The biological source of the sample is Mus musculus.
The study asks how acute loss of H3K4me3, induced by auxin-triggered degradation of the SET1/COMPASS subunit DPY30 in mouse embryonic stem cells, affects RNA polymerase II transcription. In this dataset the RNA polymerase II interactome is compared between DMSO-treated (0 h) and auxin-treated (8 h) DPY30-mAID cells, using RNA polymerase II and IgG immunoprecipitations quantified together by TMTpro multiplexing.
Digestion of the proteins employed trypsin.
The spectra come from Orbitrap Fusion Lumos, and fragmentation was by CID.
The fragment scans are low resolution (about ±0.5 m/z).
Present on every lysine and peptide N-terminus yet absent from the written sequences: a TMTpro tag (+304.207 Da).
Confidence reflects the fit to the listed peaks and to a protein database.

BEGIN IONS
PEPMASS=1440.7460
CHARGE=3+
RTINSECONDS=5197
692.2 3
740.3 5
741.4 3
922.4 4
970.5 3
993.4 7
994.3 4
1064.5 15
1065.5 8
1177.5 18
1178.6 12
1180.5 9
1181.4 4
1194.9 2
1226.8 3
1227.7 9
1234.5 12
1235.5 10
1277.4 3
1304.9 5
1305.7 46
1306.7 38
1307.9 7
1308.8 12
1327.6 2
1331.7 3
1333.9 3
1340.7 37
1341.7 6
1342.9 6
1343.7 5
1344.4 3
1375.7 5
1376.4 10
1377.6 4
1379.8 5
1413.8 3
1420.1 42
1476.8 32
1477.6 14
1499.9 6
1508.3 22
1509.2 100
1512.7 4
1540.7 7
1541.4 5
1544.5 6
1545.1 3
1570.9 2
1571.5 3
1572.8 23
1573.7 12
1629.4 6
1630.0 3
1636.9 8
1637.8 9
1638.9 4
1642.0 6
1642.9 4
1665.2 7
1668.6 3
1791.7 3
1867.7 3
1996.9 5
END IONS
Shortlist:
1) EEETEAAIGAPPAAPEGPETKPVLM[Oxidation]PLTEGPGAEGPR | 0.90
Modified residues: oxidation on M25 | Elemental formula: C176[13C]14H305N43[15N]4O64S | Precursor mass error: +0.8 ppm | Share of listed intensity explained: 45% | Bond coverage: 14 of 36 | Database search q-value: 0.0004 | Source protein: Transcription intermediary factor 1-beta (Trim28, Q62318) | Organism: Mus musculus | Observed mass: 4319.216 Da
Marked peaks: 692.2 b3, 740.3 y8, 741.4 y8 isotope, 922.4 b5, 970.5 y10, 993.4 b6, 994.3 b6 isotope, 1064.5 b7, 1177.5 b8, 1178.6 b8 isotope, 1180.5 y12, 1181.4 y12 isotope, 1234.5 b9, 1235.5 b9 isotope, 1305.7 b10, 1306.7 b10 isotope, 1327.6 y13, 1340.7 y23^2+, 1375.7 y24^2+, 1508.3 y27^2+, 1572.8 y29^2+, 1629.4 y30^2+, 1636.9 y16, 1637.8 y16 isotope